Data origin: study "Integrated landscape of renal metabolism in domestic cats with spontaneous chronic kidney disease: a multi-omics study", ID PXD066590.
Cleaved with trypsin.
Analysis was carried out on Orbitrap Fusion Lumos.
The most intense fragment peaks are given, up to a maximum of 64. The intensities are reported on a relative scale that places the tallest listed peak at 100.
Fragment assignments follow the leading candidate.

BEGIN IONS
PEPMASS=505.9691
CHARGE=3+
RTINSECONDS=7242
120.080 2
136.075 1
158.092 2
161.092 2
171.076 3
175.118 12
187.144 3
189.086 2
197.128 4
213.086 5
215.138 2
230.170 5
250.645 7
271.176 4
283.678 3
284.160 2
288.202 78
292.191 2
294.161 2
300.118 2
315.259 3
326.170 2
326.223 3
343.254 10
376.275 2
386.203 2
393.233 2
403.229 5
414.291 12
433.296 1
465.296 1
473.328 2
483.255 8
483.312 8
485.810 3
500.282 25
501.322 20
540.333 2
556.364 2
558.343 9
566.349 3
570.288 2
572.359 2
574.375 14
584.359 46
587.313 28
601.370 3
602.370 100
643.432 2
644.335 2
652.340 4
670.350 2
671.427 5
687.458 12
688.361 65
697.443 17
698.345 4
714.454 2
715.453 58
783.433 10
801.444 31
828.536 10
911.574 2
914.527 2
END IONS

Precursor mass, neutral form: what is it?
From (m/z − 1.00728) × 3 we get 1514.885 Da.

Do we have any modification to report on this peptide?
Yes. The peptide carries the following: a TMT 6/10/11-plex tag on the N-terminus.

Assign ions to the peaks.
158.092 y1-NH3, 161.092 internal-ST-CO, 171.076 internal-ST-H2O, 175.118 y1, 187.144 internal-TI-CO, 189.086 internal-ST, 197.128 internal-TI-H2O, 213.086 internal-PD, 215.138 internal-TI, 230.170 cleaved tag, 250.645 y4++, 271.176 y2-NH3, 288.202 y2, 294.161 y5++, 300.118 internal-SPD, 315.259 a1, 326.170 internal-PDL, 343.254 b1, 386.203 y3-NH3, 403.229 y3, 414.291 b2, 473.328 a3, 483.255 y4-NH3, 483.312 b3-H2O, 500.282 y4, 501.322 b3, 570.288 y5-NH3, 574.375 a4, 584.359 b4-H2O, 587.313 y5, 602.370 b4, 670.350 y6-H2O, 687.458 a5, 688.361 y6, 697.443 b5-H2O, 715.453 b5, 783.433 y7-H2O, 801.444 y7, 828.536 b6, 911.574 b7-H2O, 914.527 y8

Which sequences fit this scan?
(tmt)-IASTILTSPDLR [firm, 99%]

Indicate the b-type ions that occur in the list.
b1, b2, b3, b4, b5 and b6.

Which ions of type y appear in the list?
y1, y2, y3, y4, y5, y6, y7 and y8.